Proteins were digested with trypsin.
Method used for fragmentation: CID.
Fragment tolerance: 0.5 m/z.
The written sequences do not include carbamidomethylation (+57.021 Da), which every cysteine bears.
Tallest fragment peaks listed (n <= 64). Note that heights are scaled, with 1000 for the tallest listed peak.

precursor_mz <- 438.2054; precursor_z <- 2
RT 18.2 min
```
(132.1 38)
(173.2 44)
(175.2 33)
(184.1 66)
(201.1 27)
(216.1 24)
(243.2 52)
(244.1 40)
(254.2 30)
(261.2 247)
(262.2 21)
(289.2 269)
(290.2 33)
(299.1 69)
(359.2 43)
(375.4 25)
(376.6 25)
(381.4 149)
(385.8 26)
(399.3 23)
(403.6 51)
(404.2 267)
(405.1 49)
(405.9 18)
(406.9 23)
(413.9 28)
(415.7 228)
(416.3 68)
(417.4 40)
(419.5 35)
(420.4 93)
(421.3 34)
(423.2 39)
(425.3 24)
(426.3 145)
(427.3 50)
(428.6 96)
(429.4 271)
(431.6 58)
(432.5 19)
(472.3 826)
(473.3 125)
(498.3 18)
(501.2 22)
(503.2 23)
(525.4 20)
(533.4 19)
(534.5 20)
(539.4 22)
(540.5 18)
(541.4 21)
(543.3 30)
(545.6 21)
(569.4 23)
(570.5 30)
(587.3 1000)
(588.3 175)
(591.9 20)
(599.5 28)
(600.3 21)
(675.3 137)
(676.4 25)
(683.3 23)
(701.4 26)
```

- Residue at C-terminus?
  Arginine (R).

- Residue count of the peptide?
  Length: 7 residues.

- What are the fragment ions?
  175.2	y1+
261.2	a2+
289.2	b2+
375.4	y3+
404.2	b3+
405.1	b3+ iso1
429.4	prec-H2O++
472.3	y4+
473.3	y4+ iso1
501.2	b4+
569.4	y5-H2O+
587.3	y5+
588.3	y5+ iso1
683.3	b6-H2O+
701.4	b6+

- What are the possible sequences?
  1) QCDPTVR, 85%
2) other, 15%

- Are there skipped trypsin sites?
  No missed cleavages.